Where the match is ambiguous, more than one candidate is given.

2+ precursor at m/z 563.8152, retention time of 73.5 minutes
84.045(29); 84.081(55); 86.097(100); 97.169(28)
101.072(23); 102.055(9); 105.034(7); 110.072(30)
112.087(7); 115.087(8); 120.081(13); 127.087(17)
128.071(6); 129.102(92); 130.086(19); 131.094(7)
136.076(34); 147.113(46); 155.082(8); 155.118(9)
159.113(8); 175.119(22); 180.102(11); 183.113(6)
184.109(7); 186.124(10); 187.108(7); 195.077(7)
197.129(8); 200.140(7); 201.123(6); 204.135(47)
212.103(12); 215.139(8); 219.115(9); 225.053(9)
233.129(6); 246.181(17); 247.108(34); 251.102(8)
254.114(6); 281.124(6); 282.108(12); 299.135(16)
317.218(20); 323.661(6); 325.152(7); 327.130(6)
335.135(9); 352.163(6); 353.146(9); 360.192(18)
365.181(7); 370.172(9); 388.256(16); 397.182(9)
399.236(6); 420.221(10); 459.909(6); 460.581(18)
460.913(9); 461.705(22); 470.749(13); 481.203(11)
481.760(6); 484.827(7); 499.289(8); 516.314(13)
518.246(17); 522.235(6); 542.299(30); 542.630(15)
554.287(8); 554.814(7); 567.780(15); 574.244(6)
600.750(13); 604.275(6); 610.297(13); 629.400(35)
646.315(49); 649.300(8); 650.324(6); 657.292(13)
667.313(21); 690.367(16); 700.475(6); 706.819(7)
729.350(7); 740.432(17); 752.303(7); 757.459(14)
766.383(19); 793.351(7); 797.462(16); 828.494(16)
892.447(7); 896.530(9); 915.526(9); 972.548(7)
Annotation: y1 = 147.113, y2 = 204.135, y3 = 317.218, y4 = 388.256, y5 = 516.314, y6 = 629.400, y7 = 757.459, y8 = 828.494, y9 = 915.526, y10 = 972.548, b1 = 155.082, b2 = 212.103, b3 = 299.135, b4 = 370.172, y1-H2O = 129.102, y1-NH3 = 130.086, y2-H2O = 186.124, y2-NH3 = 187.108, y5-NH3 = 499.289, y7-NH3 = 740.432, b2-NH3 = 195.077, b3-H2O = 281.124, b3-NH3 = 282.108, b4-H2O = 352.163, b4-NH3 = 353.146, b5-NH3 = 481.203, a1 = 127.087, a2 = 184.109, precursor-H2O²⁺ = 554.814, Q-NH3 immonium = 84.045, K-NH3 immonium = 84.081, L/I immonium = 86.097, Q immonium = 101.072
Potential peptides: {"[+26.0157]-QGSAQIQALGK": "90%"}
Modifications: an acetaldehyde adduct on the N-terminus; Precursor mass error: +1.4 ppm; Share of listed intensity explained: 47%; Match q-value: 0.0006; Protein: Exportin-2 (Cse1, Q9XZU1); Species: Drosophila melanogaster; Measured neutral mass: 1125.616 Da; Residues the ladder does not order: none

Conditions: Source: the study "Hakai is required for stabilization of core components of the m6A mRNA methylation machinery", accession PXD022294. Sample origin: Drosophila melanogaster. Sample details: strain: S2R+; material: cells; genotype: control knockdown (lacZ dsRNA). Digestion: trypsin. Tandem mass spectra were obtained on Q Exactive Plus by means of HCD fragmentation.